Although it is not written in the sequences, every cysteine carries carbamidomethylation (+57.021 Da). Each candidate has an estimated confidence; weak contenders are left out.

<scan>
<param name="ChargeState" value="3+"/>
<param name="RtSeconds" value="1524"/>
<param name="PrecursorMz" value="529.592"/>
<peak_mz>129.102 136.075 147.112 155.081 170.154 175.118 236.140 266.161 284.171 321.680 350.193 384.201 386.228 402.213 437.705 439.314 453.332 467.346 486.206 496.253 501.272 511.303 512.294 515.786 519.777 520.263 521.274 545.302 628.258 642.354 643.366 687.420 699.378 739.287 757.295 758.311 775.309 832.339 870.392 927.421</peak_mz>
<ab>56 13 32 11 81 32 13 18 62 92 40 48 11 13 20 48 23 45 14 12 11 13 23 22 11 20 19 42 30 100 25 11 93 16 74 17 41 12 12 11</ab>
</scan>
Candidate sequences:
1. ESDKGEELGPGNVQK (fairly high, 90%)
Modifications: none
Calculated mass: 1585.7584 Da
Explained intensity: 48%
Bonds covered: 5 of 14
Protein match: Mitochondrial carrier homolog 2 (MTCH2, Q9Y6C9)
Peptide ends: one end was not made by the enzyme
Order taken from the database: E1-E7, G11-Q14
Peak identities:
129.10 → y1-18
147.11 → y1
155.08 → int. GP
321.68 → y6(2+)
350.19 → y7(2+)
496.25 → int. PGNVQ
545.30 → y5
628.26 → b6-18
642.35 → y6
699.38 → y7
757.30 → b7-18
775.31 → b7

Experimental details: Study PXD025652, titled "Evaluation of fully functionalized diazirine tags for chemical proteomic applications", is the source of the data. The sample under study is from Homo sapiens. Proteins were cut into peptides with trypsin. Instrument: Orbitrap Fusion Lumos, HCD.